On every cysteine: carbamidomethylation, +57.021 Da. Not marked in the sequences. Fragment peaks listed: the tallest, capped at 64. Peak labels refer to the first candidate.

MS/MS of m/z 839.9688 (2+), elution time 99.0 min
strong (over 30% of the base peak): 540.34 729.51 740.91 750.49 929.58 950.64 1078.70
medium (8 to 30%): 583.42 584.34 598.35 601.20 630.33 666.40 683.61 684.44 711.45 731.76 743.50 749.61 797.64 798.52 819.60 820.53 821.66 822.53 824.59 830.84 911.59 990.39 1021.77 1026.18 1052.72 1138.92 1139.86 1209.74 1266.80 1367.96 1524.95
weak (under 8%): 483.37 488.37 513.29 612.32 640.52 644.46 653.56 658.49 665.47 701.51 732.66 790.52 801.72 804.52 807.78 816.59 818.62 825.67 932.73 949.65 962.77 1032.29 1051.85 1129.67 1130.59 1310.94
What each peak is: y4 483.37 | y5 +G 540.34 | y6 +I 653.56 | y7 +P 750.49 | y9 +LS 950.64 | y10 +A 1021.77 | y11 +G 1078.70 | y12 +M 1209.74 | y13 +G 1266.80 | y14^2+ +T 684.44 | y15^2+ +I 740.91 | y16^2+ +V 790.52 | b7 658.49 | b8 +A 729.51 | b10 +LS 929.58 | b12 +PI 1139.86 | b14 +GN 1310.94 | b16 +DV 1524.95 | y8-18 819.60 | y9-18 932.73 | b6-18 583.42 | b7-18 640.52 | b8-18 711.45 | b9-18 824.59 | b10-18 911.59 | a8 701.51 | b9-18 13C 825.67
Suggested sequence: VVITGMGALSPIGNDVK(+8) [almost certain]
Mods: a heavy SILAC label on K17; Formula: C67[13C]6H127N17[15N]2O23S; Theoretical neutral mass: 1677.9215 Da; Precursor error: +0.9 ppm; Bond coverage: 14 of 16; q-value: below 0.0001; Species: Staphylococcus aureus

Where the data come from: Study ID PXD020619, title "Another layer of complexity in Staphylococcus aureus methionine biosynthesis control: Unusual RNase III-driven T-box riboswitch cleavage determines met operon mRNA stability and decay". The sample was obtained from Staphylococcus aureus subsp. aureus str. Newman. The digest was prepared with trypsin. Acquired with CID fragmentation. Low-resolution MS/MS; allow 0.5 m/z on fragment masses.